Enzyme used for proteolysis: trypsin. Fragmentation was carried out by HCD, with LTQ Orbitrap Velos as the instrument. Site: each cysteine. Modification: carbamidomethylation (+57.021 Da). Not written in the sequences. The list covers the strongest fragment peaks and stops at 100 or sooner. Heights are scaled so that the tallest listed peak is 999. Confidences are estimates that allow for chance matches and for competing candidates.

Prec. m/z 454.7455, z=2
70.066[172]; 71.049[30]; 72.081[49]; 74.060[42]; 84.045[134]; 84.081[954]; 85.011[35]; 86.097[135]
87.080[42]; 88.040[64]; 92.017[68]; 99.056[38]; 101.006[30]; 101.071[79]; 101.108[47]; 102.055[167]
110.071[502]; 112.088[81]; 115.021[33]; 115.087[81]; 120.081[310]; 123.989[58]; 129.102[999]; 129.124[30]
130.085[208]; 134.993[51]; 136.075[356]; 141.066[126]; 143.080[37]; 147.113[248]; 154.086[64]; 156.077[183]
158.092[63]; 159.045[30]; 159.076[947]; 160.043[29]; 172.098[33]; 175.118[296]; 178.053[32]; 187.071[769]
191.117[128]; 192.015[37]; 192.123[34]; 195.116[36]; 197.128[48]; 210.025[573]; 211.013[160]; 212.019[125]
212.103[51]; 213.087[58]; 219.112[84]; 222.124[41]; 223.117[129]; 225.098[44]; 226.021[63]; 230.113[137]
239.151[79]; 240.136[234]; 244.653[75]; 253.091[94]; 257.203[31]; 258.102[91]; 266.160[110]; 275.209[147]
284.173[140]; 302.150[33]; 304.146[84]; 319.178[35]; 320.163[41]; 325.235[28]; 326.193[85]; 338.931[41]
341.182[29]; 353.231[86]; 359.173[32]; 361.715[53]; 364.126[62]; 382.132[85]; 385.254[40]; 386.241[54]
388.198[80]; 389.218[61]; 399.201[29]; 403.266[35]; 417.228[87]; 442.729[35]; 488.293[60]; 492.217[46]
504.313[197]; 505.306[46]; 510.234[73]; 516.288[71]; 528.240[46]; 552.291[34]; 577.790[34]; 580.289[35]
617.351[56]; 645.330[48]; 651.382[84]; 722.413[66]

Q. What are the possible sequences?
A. DAAFTQKK
Confidence: 0.99

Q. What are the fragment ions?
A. 147.113: y1, 275.209: y2, 403.266: y3, 504.313: y4, 651.382: y5, 326.193: y5(2+), 722.413: y6, 361.715: y6(2+), 187.071: b2, 129.102: y1-18, 130.085: y1-17, 385.254: y3-18, 386.241: y3-17, 88.040: a1, 159.076: a2, 230.113: a3, 74.060: Imm-T, 84.045: Imm-Q-17, 84.081: Imm-K-17, 101.071: Imm-Q, 101.108: Imm-K, 120.081: Imm-F
Likely co-fragmented peptide: M[Oxidation]RLYEKEDHK/3 at m/z 455.56, with 284.173: y2, 399.201: y3, 417.228: b3, 528.240: y4, 580.289: b4